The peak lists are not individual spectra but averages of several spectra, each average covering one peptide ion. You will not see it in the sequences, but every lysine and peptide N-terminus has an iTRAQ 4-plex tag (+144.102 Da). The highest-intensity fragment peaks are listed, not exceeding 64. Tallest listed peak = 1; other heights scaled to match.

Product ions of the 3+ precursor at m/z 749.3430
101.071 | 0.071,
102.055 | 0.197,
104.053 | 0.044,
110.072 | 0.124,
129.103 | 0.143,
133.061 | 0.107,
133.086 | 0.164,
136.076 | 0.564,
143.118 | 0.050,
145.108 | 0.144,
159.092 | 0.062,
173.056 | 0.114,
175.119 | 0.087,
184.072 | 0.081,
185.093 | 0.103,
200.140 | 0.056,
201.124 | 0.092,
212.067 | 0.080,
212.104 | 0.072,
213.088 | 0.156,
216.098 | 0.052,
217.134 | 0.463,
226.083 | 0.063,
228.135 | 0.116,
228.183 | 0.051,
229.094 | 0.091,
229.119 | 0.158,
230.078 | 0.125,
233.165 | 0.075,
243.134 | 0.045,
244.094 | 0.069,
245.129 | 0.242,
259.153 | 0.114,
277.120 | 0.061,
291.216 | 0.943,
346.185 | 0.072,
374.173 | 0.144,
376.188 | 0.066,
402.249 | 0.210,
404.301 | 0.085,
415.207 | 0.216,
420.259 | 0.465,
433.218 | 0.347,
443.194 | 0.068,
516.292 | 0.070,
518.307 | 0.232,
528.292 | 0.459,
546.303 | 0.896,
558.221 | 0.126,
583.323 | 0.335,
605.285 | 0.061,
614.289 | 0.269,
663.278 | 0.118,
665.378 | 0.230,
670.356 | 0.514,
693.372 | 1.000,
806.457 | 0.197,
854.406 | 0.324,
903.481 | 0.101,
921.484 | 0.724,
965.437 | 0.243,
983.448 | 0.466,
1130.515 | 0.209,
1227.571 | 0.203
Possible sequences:
1. NSSLFIDPFES[Phospho]DSYEK	95%
Matched intensity: 81%
Assigned peaks: 102.06 (immonium E); 136.08 (immonium Y); 145.11 (tag ion); 185.09 (int DP-CO); 201.12 (int SL); 213.09 (int DP); 217.13 (int PF-CO); 229.12 (int ID); 245.13 (int PF); 259.15 (b1); 277.12 (int FE); 291.22 (y1); 346.19 (b2); 374.17 (int PFE); 376.19 (int FID); 402.25 (y2-H2O); 415.21 (b3-H2O); 420.26 (y2); 433.22 (b3); 518.31 (a4); 528.29 (b4-H2O); 546.30 (b4); 583.32 (y3); 605.29 (y13^3+); 614.29 (y9-H3PO4^2+); 663.28 (y9^2+); 665.38 (a5); 670.36 (y4); 693.37 (b5); 806.46 (b6); 854.41 (y6-H3PO4); 903.48 (b7-H2O); 921.48 (b7); 983.45 (y7-H3PO4); 1130.52 (y8-H3PO4); 1227.57 (y9-H3PO4)

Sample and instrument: The specimen is from Plasmodium falciparum. The method of fragmentation was HCD.